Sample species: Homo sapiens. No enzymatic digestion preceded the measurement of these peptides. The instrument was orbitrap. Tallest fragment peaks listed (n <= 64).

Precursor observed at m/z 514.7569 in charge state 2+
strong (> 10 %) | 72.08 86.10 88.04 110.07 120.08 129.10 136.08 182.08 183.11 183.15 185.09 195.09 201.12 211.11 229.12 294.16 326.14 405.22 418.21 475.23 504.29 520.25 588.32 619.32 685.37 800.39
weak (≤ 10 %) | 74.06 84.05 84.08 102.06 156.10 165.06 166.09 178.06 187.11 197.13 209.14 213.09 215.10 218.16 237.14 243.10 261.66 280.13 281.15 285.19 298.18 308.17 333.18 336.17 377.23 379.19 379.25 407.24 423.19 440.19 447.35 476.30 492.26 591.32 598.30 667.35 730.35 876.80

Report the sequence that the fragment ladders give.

With a charge of 2+, the precursor at m/z 514.7569 amounts to 1027.499 Da as a neutral molecule.

For the y series, read from the C-terminus and start from water plus a proton (19.018):
y1 182.08: +163.06 = Y
y2 281.15: +99.07 = V
y3 418.21: +137.06 = H
y4 475.23: +57.02 = G
y5 588.32: +113.09 = L/I
y6 685.37: +97.05 = P
y7 800.39: +115.02 = D
MH+ exceeds the last y ion by 228.12, corresponding to a mass that would fit D + L/I, or E + V

Reading, N- to C-terminus: {228.12}DPLGHVY (unresolved stretches are given as masses). I and L are not distinguished.

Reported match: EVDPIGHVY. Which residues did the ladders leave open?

EV weighs 228.111, for the gap of 228.12.
Calculated mass 1027.497 Da; observed 1027.499 Da.

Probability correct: 0.99
What each peak is:
182.08: y1
281.15: y2
418.21: y3
475.23: y4
588.32: y5
685.37: y6
800.39: y7
229.12: b2
211.11: b2-H2O
326.14: b3-H2O
423.19: b4-H2O
730.35: b7-H2O
102.06: a1
201.12: a2
185.09: DP-CO internal
187.11: VD-CO internal
195.09: GH internal
209.14: HV-CO internal
213.09: DP internal
215.10: VD internal
237.14: HV internal
294.16: GHV internal
308.17: IGH internal
405.22: PIGH internal
407.24: IGHV internal
504.29: PIGHV internal
72.08: Imm-V
84.05: Imm-E-H2O
86.10: Imm-L/I
88.04: Imm-D
110.07: Imm-H
136.08: Imm-Y